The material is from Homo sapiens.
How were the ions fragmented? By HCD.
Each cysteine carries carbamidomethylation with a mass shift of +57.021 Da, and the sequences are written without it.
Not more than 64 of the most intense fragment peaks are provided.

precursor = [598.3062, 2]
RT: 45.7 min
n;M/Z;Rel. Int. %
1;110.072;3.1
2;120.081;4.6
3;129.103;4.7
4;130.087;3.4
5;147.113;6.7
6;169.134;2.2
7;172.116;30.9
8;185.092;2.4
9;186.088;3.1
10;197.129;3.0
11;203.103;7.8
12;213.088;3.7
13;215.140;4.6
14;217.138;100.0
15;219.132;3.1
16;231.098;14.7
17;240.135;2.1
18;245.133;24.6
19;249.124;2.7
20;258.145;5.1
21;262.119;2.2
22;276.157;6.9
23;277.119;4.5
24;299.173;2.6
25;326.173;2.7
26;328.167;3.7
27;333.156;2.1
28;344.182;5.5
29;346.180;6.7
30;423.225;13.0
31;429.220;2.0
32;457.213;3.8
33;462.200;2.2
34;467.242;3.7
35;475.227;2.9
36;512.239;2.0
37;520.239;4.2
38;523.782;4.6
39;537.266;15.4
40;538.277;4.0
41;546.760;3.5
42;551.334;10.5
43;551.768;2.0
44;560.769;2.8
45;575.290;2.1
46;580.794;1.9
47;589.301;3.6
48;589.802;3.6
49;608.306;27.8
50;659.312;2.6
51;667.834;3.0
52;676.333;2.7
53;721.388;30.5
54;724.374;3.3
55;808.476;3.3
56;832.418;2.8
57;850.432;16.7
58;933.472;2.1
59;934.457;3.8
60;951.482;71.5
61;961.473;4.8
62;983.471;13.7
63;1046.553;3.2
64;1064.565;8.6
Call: MLTELANFEK - 0.99
Precursor mass error: +2.0 ppm
Bonds covered: 9 of 9
Protein: DNA polymerase beta (POLB, P06746)
Residues: 18-27
Observed mass: 1194.598 Da
Order taken from the database: none
Fragment assignments:
  217.14 a2
  951.48 y8
  721.39 y6
  608.31 y5
  245.13 b2
  850.43 y7
  537.27 y4
  231.10 int(TE)
  423.23 y3
  1064.57 y9
  203.10 int(TE-CO)
  276.16 y2
  346.18 b3
  147.11 y1
  344.18 int(LTE)
  258.15 y2-H2O
  129.10 y1-H2O
  215.14 int(LT)
  523.78 y9-H2O++
  120.08 imm F
  277.12 int(FE)
  520.24 y4-NH3
  457.21 b4-H2O
  934.46 y8-NH3
  467.24 y8-H2O++
  328.17 b3-H2O
  213.09 int(TE-H2O)
  589.80 precursor-H2O++ 13C
  589.30 precursor-H2O++
  130.09 y1-NH3
  1046.55 y9-H2O
  186.09 int(AN)
  197.13 int(LT-H2O)
  475.23 b4
  832.42 y7-H2O
  326.17 int(LTE-H2O)
  249.12 int(FE-CO)
  299.17 int(LAN)
  262.12 int(NF)
  462.20 int(ANFE)
  333.16 int(ANF)
  933.47 y8-H2O